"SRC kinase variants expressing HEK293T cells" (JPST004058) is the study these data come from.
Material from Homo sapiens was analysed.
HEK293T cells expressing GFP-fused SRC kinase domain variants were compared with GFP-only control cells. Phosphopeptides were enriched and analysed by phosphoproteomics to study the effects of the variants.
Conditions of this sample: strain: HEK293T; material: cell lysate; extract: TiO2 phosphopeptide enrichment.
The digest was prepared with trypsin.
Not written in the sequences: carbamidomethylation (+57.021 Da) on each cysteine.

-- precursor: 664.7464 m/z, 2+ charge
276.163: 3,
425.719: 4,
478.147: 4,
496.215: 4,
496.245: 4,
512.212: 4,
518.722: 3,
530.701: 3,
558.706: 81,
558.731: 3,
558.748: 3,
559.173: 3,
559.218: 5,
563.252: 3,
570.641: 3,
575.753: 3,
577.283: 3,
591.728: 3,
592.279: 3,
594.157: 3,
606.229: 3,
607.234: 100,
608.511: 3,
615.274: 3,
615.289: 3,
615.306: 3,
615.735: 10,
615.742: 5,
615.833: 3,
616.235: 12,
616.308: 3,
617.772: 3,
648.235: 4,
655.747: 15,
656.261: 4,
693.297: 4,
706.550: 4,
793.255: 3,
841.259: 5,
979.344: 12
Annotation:
* 979.344 = y7
* 558.706 = y8^2+ +H
* 607.234 = y9^2+ +P
* 793.255 = b6
* 655.747 = prec-H2O^2+
* 478.147 = int PHY[+79.9663]
Candidate: DPHY[+79.9663]AEMEEK
Est. probability: 0.90
Close rivals: nothing close
Molecular formula: C53H78N13O23PS | Monoisotopic mass: 1327.4792 Da | Error: -0.7 ppm | Share of listed intensity explained: 62% | Bond coverage: 4 of 9 | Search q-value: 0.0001 | Organism: Homo sapiens | Stretches of unproven order: Y4-E6, M7-K10